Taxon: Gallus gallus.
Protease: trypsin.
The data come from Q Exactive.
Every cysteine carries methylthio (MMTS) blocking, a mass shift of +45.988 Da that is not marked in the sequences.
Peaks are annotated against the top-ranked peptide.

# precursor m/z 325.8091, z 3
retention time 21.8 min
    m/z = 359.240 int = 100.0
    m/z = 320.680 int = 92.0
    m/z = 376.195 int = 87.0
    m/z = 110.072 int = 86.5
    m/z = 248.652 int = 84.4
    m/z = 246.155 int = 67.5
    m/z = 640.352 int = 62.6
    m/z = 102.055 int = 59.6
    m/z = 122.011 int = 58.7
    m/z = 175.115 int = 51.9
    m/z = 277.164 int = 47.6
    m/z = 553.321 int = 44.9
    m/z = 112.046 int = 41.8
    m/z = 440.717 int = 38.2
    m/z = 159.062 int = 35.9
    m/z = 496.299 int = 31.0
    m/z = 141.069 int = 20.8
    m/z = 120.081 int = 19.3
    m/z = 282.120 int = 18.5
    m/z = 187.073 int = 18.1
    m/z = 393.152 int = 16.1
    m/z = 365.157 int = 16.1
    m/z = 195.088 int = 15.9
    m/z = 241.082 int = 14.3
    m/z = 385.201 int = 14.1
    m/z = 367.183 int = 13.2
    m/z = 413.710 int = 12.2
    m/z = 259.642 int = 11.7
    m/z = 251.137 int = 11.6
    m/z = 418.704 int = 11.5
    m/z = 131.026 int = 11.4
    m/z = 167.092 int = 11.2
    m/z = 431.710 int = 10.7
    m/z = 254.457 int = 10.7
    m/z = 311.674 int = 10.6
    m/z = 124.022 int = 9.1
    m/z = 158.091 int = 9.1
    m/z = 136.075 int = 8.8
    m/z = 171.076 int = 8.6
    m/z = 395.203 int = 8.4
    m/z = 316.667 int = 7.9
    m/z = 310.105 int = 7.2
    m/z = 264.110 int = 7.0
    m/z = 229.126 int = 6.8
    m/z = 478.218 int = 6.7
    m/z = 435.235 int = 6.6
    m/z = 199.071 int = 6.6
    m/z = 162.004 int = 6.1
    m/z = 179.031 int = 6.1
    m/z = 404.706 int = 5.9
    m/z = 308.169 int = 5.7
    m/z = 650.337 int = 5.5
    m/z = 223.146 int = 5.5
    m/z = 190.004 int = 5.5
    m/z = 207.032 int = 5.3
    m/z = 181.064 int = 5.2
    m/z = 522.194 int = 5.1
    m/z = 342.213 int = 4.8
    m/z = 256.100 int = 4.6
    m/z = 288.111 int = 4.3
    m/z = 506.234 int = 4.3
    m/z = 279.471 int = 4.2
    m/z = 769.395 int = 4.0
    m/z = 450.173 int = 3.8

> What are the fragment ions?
{"y2 +AR": 246.16, "y3 +L": 359.24, "y4 +H": 496.30, "y4^2+": 248.65, "y5 +G": 553.32, "y5^2+": 277.16, "y6 +S": 640.35, "y6^2+": 320.68, "y7 +E": 769.40, "y7^2+": 385.20, "y8^2+ +G": 413.71, "y1-NH3": 158.09, "y2-NH3": 229.13, "y3-NH3": 342.21, "y6-H2O^2+": 311.67, "y7-H2O^2+": 376.20, "y8-H2O^2+": 404.71, "a1": 122.01, "a2": 179.03, "internal GH-CO": 167.09, "internal GE": 187.07, "internal GH": 195.09, "internal SGH-H2O": 264.11, "internal SGH": 282.12, "internal GHL": 308.17, "internal SGHL": 395.20, "imm(E)": 102.06, "imm(H)": 110.07}

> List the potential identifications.
CGESGHLAR
Estimated probability: 99%